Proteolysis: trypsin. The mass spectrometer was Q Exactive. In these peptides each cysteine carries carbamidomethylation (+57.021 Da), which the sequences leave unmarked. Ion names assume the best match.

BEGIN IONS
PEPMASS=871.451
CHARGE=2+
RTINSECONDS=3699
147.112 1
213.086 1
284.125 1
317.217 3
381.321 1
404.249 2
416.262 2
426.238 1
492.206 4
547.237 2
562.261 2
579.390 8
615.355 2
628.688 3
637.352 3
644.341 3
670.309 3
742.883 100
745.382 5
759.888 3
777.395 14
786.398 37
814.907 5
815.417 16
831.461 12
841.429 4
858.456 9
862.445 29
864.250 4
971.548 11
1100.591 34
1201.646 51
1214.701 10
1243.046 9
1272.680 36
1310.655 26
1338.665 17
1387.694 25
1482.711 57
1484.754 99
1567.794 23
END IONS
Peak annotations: -
Peptide matches: unknown